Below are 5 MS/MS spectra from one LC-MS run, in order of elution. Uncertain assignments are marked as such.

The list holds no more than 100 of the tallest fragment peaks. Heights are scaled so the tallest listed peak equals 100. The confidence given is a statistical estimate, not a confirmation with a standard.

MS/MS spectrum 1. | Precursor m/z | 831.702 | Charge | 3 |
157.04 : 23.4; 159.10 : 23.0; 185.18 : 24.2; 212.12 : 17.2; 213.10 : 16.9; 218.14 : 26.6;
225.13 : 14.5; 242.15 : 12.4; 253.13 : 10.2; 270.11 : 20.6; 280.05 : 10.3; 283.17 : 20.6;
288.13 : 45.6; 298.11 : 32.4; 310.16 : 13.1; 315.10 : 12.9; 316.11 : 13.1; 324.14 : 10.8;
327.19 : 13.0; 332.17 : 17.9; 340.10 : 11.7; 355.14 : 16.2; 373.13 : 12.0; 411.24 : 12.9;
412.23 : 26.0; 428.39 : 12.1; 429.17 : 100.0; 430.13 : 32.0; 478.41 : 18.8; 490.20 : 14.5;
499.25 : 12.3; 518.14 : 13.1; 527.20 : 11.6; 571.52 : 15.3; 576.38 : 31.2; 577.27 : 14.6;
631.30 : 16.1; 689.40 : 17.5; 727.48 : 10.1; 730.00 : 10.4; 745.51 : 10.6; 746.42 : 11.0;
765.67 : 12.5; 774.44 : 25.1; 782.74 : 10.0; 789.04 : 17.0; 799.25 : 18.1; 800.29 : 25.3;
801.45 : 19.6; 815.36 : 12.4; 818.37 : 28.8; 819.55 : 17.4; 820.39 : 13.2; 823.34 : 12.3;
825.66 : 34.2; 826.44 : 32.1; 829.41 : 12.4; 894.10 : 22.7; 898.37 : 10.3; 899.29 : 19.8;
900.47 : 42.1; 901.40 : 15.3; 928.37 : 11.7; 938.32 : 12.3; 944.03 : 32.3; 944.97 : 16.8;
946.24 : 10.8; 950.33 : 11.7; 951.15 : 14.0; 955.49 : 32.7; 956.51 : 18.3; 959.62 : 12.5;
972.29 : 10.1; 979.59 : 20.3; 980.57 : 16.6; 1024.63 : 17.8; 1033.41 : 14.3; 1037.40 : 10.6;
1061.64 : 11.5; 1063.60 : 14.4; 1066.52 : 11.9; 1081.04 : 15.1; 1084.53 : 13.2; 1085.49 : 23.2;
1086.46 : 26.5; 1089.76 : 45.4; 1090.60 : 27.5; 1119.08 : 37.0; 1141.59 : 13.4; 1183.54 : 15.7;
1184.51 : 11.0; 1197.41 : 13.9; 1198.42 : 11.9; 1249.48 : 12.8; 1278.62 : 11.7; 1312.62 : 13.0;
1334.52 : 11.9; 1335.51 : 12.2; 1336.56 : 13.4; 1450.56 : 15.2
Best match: EWGYASHN[Deamidated]GPDHWHELFPNAK
Certainty: fairly high, 95%
Protein match: Carbonic anhydrase 3 (CA3, P07451)
Residues whose order the peaks leave open: E1-W2, H7-N8, G9-D11, A20-K21
Matched peaks: [(218.14, "y2"), (332.17, "y3"), (429.17, "y4"), (576.38, "y5"), (689.40, "y6"), (818.37, "y7"), (955.49, "y8"), (478.41, "y8 2+"), (1141.59, "y9"), (571.52, "y9 2+"), (1278.62, "y10"), (774.44, "y13 2+"), (900.47, "y15 2+"), (944.03, "y16 2+"), (979.59, "y17 2+"), (1089.76, "y19 2+"), (316.11, "b2"), (373.13, "b3"), (946.24, "b8"), (959.62, "b16 2+"), (411.24, "y4-H2O"), (412.23, "y4-NH3"), (298.11, "b2-H2O"), (355.14, "b3-H2O"), (518.14, "b4-H2O"), (928.37, "b8-H2O"), (288.13, "a2"), (825.66, "p-H2O 3+"), (159.10, "Imm-W"), (430.13, "y4 13C"), (577.27, "y5 13C"), (819.55, "y7 13C"), (956.51, "y8 13C")]

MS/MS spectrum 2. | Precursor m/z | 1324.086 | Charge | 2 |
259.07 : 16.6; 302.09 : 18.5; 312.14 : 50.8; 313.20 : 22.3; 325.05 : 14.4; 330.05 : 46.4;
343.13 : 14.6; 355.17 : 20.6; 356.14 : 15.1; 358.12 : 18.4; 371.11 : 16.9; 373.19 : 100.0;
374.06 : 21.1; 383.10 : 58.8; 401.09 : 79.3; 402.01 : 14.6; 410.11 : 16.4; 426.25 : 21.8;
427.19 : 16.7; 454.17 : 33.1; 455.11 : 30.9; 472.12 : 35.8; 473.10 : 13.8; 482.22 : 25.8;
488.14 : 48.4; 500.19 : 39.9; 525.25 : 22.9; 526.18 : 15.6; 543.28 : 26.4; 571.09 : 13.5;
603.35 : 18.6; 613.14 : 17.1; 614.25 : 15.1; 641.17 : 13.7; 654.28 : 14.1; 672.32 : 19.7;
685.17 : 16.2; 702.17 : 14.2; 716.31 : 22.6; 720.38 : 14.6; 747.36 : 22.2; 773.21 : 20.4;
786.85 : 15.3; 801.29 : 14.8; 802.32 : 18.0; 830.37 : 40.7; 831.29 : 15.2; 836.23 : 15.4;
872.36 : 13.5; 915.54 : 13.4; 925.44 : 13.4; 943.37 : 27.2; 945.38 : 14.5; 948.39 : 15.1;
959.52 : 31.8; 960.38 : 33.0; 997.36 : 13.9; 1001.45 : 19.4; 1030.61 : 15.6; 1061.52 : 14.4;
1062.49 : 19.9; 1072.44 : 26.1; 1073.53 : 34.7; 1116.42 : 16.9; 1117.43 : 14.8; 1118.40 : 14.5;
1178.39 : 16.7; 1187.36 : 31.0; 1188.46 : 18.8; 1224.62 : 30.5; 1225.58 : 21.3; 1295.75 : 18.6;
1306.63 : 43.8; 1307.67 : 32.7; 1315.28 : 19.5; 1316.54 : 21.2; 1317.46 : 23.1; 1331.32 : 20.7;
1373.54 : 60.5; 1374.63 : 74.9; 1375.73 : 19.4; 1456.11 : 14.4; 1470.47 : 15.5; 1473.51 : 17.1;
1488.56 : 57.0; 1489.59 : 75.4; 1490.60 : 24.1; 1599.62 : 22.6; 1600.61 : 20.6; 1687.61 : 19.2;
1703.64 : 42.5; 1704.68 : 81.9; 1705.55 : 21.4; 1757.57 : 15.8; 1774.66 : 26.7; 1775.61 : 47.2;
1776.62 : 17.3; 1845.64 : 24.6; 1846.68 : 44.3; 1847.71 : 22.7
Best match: EEAAVATEAASQN[Deamidated]GEDLENLDDPEK at M+1
Certainty: medium, 80%
Alternative assignments: EEAAVATEAASQNGEDLEN[Deamidated]LDDPEK at M+1, very low, 10%
Protein match: C->U-editing enzyme APOBEC-2 (APOBEC2, Q9Y235)
Matched peaks (top candidate): [(373.19, "y3"), (488.14, "y4"), (716.31, "y6"), (830.37, "y7"), (959.52, "y8"), (1072.44, "y9"), (1187.36, "y10"), (1316.54, "y11"), (1373.54, "y12"), (1488.56, "y13"), (1703.64, "y15"), (1774.66, "y16"), (1845.64, "y17"), (259.07, "b2"), (330.05, "b3"), (401.09, "b4"), (500.19, "b5"), (571.09, "b6"), (672.32, "b7"), (801.29, "b8"), (872.36, "b9"), (943.37, "b10"), (1687.61, "b17"), (355.17, "y3-H2O"), (1599.62, "y14-NH3"), (312.14, "b3-H2O"), (383.10, "b4-H2O"), (482.22, "b5-H2O"), (654.28, "b7-H2O"), (925.44, "b10-H2O"), (302.09, "a3"), (543.28, "a6"), (773.21, "a8"), (374.06, "y3 13C"), (402.01, "b4 13C"), (831.29, "y7 13C"), (1188.46, "y10 13C"), (1600.61, "y14-NH3 13C")]

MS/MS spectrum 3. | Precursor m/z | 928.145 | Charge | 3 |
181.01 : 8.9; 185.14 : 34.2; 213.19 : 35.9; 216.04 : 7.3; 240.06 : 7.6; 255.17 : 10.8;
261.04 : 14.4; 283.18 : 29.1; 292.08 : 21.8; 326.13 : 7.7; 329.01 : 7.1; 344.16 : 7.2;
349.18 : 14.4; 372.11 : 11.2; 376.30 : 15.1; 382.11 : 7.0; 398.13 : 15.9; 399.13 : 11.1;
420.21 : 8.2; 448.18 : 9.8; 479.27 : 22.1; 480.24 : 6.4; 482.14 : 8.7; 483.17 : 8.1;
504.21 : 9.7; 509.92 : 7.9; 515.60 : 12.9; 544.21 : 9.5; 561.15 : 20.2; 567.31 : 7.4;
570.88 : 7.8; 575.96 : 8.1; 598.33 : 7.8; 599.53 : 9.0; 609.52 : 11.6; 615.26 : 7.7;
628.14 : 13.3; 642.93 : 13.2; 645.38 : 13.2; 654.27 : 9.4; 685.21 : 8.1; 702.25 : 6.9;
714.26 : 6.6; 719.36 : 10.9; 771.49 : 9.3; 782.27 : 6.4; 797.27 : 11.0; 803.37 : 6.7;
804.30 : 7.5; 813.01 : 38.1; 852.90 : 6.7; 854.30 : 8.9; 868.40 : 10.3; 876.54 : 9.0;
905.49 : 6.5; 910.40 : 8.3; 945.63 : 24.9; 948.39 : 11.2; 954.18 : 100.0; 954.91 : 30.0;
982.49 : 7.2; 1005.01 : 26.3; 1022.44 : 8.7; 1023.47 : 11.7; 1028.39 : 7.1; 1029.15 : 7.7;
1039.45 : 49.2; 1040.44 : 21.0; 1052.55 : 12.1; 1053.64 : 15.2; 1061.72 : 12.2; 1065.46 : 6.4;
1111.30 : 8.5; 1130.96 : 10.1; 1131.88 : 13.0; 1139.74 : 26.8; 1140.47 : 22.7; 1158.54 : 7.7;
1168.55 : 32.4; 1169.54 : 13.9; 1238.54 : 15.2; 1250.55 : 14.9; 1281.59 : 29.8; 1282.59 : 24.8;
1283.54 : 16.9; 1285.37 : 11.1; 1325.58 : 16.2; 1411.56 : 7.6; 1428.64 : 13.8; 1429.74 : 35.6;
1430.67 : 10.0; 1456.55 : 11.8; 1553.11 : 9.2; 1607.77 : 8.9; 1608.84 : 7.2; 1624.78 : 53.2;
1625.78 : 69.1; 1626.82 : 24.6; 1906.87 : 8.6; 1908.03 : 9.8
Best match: VIYQGVN[Deamidated]TPGQPVFLEGQQQSLHNK
Certainty: medium, 70%
Alternative assignments: VIYQGVNTPGQPVFLEGQQQSLHNK at M+1, very low, 10%; VIYQGVNTPGQ[Deamidated]PVFLEGQQQSLHNK, very low, 5%; none of these, very low, 15%
Matched peaks (top candidate): [(261.04, "y2"), (398.13, "y3"), (598.33, "y5"), (854.30, "y7"), (982.49, "y8"), (1039.45, "y9"), (1168.55, "y10"), (1281.59, "y11"), (1428.64, "y12"), (509.92, "y13 3+"), (1624.78, "y14"), (813.01, "y14 2+"), (905.49, "y16 2+"), (1906.87, "y17"), (954.18, "y17 2+"), (1005.01, "y18 2+"), (213.19, "b2"), (376.30, "b3"), (504.21, "b4"), (561.15, "b5"), (876.54, "b8"), (1158.54, "b11"), (628.14, "b12 2+"), (1029.15, "b19 2+"), (1022.44, "y9-NH3"), (1411.56, "y12-NH3"), (1607.77, "y14-NH3"), (544.21, "b5-NH3"), (1238.54, "b12-NH3"), (185.14, "a2"), (1140.47, "b11-H2O or y21 2+"), (1040.44, "y9 13C"), (1169.54, "y10 13C"), (1282.59, "y11 13C"), (1608.84, "y14-NH3 13C"), (1908.03, "y17 13C")]

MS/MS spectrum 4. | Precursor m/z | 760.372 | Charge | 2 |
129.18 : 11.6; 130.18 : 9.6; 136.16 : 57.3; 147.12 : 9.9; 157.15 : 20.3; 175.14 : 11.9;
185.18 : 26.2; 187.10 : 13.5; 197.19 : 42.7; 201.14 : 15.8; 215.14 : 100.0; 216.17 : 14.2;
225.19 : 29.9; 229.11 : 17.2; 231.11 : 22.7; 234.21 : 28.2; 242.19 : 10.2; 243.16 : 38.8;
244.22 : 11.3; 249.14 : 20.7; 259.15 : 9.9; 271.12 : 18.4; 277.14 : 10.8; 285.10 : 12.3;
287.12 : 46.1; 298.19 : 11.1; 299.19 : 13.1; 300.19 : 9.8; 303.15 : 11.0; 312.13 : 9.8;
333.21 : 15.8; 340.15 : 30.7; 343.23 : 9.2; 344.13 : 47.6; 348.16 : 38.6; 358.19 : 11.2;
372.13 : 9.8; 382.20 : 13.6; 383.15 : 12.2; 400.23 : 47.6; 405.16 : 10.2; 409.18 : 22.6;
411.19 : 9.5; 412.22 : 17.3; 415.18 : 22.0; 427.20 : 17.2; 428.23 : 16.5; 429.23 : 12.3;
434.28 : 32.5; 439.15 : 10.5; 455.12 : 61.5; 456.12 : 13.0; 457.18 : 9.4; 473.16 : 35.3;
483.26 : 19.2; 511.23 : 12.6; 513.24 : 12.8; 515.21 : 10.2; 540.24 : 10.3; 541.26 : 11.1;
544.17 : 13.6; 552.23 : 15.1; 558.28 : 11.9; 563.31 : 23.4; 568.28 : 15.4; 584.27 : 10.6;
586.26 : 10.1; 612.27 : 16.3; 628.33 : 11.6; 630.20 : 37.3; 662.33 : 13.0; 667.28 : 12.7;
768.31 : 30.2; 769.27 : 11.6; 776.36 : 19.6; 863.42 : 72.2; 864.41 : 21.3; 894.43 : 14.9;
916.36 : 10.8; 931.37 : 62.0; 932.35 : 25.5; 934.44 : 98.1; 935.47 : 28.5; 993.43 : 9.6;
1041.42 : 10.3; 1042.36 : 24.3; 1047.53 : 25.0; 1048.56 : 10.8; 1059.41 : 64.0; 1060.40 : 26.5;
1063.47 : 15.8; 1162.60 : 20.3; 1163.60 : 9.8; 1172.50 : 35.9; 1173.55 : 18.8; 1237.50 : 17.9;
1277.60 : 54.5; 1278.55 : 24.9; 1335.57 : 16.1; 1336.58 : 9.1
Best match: EIDDLASNVETVSK
Certainty: fairly high, 90%
Protein match: Myosin-2 (MYH2, Q9UKX2)
Residues whose order the peaks leave open: E1-I2
Matched peaks: [(147.12, "y1"), (234.21, "y2"), (333.21, "y3"), (434.28, "y4"), (563.31, "y5"), (662.33, "y6"), (776.36, "y7"), (863.42, "y8"), (934.44, "y9"), (1047.53, "y10"), (1162.60, "y11"), (1277.60, "y12"), (243.16, "b2"), (358.19, "b3"), (473.16, "b4"), (586.26, "b5"), (225.19, "b2-H2O"), (340.15, "b3-H2O"), (455.12, "b4-H2O"), (568.28, "b5-H2O"), (215.14, "a2"), (558.28, "a5"), (456.12, "b4-H2O 13C"), (864.41, "y8 13C"), (935.47, "y9 13C"), (1048.56, "y10 13C"), (1163.60, "y11 13C"), (1278.55, "y12 13C")]

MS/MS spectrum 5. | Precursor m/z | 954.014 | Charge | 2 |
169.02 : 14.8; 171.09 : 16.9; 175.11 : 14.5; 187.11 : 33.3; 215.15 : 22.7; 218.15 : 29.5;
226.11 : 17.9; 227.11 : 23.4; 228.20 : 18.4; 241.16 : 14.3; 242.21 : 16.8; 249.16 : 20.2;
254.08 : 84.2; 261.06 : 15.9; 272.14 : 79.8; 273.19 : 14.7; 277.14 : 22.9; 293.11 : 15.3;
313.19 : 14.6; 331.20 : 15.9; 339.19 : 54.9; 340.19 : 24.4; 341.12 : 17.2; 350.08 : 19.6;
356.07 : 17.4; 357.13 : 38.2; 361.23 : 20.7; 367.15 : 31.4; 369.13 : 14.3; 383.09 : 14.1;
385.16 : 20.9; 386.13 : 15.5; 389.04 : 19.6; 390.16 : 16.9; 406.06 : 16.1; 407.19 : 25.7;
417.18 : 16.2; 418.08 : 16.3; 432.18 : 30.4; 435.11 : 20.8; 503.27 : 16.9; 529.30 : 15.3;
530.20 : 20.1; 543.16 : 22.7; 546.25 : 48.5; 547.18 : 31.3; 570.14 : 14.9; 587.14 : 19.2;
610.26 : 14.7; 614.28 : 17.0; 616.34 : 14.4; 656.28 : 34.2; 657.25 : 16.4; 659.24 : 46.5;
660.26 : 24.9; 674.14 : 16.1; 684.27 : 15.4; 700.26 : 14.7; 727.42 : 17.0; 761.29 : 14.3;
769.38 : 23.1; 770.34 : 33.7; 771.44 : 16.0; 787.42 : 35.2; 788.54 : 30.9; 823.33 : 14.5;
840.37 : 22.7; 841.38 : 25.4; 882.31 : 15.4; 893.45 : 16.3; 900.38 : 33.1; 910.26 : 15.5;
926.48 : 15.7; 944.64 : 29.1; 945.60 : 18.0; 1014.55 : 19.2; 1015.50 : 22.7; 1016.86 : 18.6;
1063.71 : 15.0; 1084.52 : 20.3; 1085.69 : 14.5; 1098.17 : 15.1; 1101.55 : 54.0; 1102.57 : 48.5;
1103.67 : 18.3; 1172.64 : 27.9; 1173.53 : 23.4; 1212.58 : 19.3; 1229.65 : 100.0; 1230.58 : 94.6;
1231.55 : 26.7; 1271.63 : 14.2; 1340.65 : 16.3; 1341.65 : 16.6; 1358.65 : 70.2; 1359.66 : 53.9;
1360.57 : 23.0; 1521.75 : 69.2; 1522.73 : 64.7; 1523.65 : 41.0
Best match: IGTIYEGASNIQLNTIAK at M+1
Certainty: medium, 80%
Alternative assignments: IGTIYEGASN[Deamidated]IQLNTIAK, very low, 5%; none of these, very low, 15%
Protein match: Short/branched chain specific acyl-CoA dehydrogenase, mitochondrial (ACADSB, P45954)
Matched peaks (top candidate): [(218.15, "y2"), (331.20, "y3"), (432.18, "y4"), (546.25, "y5"), (787.42, "y7"), (900.38, "y8"), (1014.55, "y9"), (1101.55, "y10"), (1172.64, "y11"), (1229.65, "y12"), (1358.65, "y13"), (1521.75, "y14"), (761.29, "y14 2+"), (171.09, "b2"), (272.14, "b3"), (385.16, "b4"), (313.19, "y3-H2O"), (769.38, "y7-H2O"), (770.34, "y7-NH3"), (1084.52, "y10-NH3"), (1212.58, "y12-NH3"), (1340.65, "y13-H2O"), (1341.65, "y13-NH3"), (254.08, "b3-H2O"), (367.15, "b4-H2O"), (530.20, "b5-H2O"), (659.24, "y6 or b6-H2O"), (944.64, "p-H2O 2+"), (771.44, "y7-NH3 13C"), (1085.69, "y10-NH3 13C"), (1173.53, "y11 13C"), (1230.58, "y12 13C"), (1359.66, "y13 13C"), (1522.73, "y14 13C")]

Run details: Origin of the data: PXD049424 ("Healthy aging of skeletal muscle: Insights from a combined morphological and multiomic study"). Source species: Homo sapiens. Recorded for this sample: material: skeletal muscle biopsy; clinical group: healthy (no neuromuscular disorder); extract: whole tissue protein lysate, tryptic digest. Digestion: trypsin. These are HCD spectra acquired on Orbitrap Fusion Lumos. Fragments were measured at unit resolution, so match them within 0.5 m/z.